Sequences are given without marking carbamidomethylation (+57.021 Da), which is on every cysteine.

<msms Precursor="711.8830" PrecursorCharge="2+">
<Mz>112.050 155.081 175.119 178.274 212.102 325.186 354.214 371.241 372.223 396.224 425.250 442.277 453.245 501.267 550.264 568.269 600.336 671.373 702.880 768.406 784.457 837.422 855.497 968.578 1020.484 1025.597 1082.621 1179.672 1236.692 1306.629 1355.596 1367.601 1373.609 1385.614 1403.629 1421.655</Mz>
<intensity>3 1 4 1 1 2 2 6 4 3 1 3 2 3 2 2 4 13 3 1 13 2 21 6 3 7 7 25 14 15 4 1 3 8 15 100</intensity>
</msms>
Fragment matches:
372.223  y4+
501.267  y5+
600.336  y6+
671.373  y7+
784.457  y8+
855.497  y9+
968.578  y10+
1025.597  y11+
1082.621  y12+
1179.672  y13+
1236.692  y14+
568.269  b7+
354.214  y4-H2O+
550.264  b7-H2O+
702.880  precursor-H2O++
155.081  int. GP
212.102  int. GPG
325.186  int. PGGL
396.224  int. PGGLA
Top hit: DAGPGGLAIAVEGPAK (prob. 0.99)
Mods: none
Formula: C62H103N17O21
Monoisotopic mass: 1421.7514 Da
Precursor mass error: +0.0 ppm
Cleavages seen: 11 of 15
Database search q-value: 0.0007
Source protein: Calponin-homology (CH) domain-containing protein (A0A913WYH0)
Position in protein: 2879-2894
Protein's organism: Exaiptasia diaphana

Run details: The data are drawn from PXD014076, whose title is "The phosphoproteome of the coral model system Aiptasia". The material is from Exaiptasia diaphana. Phosphoproteomics of the sea anemone Aiptasia comparing aposymbiotic (symbiont-free) and symbiotic anemones. Sample details: material: whole anemones; extract: TiO2 phosphopeptide enrichment after high pH fractionation. The digestion used trypsin. Processing: isotope clusters collapsed and converted to charge 1; other peaks left as measured.